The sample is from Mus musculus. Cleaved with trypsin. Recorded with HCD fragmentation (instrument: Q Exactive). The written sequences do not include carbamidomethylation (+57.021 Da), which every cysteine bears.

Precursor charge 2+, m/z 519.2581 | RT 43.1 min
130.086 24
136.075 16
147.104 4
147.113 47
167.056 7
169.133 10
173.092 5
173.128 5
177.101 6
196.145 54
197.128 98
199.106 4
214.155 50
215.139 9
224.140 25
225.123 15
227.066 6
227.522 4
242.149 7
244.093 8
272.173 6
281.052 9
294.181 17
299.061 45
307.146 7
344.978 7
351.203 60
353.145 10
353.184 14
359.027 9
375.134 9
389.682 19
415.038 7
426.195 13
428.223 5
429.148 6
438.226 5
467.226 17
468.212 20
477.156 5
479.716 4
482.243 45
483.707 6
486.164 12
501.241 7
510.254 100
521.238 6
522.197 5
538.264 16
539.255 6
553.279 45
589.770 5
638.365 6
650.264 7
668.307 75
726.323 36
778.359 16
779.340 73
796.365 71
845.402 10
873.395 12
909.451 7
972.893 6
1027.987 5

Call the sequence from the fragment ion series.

Given a precursor m/z of 519.2581 and a charge of 2+, the neutral mass equals 1036.502 Da.

y series, C-terminal residue first, counted from water plus a proton (19.018):
y1 147.113: +128.095 = K
y2 294.181: +147.068 = F
y3 351.203: +57.022 = G
y4 482.243: +131.040 = M
y5 553.279: +71.036 = A
y6 668.307: +115.028 = D
y7 796.365: +128.058 = Q
y8 909.451: +113.086 = L/I
Whole peptide (MH+) minus the last y ion: 128.06 = Q

The match is QIQDAMGFK (calculated mass 1036.501 Da). Telling L from I takes more than these masses.

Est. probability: 0.99
Peak identities: 510.254: precursor-H2O++; 668.307: y6; 779.340: y7-NH3; 796.365: y7; 351.203: y3; 214.155: a2; 147.113: y1; 553.279: y5; 482.243: y4; 726.323: b7-H2O; 224.140: b2-H2O; 130.086: y1-NH3; 468.212: b4-NH3; 389.682: y7-H2O++; 467.226: b4-H2O; 294.181: y2; 538.264: b5-H2O; 778.359: y7-H2O; 225.123: b2-NH3; 353.184: b3-NH3; 873.395: b8-H2O; 375.134: internal DAMG; 244.093: internal QD; 909.451: y8; 242.149: b2